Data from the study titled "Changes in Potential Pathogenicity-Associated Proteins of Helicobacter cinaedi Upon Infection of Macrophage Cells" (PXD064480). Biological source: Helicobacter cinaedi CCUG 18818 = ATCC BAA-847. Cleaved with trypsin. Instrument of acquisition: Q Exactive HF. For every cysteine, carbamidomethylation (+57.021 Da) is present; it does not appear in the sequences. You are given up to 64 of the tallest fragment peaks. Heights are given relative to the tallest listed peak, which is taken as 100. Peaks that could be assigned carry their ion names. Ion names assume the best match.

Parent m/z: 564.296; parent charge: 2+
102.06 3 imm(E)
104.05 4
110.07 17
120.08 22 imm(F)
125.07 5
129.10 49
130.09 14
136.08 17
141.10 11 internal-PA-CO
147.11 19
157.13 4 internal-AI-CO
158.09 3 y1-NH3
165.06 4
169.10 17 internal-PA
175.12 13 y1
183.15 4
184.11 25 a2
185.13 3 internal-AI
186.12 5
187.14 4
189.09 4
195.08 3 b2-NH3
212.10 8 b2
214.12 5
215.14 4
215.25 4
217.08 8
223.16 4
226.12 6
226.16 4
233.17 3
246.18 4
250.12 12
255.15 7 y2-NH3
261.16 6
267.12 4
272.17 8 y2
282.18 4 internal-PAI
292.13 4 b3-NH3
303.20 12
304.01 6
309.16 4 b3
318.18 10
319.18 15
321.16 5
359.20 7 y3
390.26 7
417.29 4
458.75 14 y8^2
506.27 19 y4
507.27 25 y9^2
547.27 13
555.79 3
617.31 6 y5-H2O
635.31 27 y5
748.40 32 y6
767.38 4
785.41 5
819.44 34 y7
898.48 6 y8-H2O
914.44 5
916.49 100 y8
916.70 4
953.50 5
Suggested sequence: NPPAIEFSPR
Assignment confidence: 99%
Mods: none | Formula: C51H78N14O15 | Bond coverage: 9 of 9 | Protein's organism: Helicobacter cinaedi | Measured neutral mass: 1126.577 Da | Residues whose order the peaks leave open: none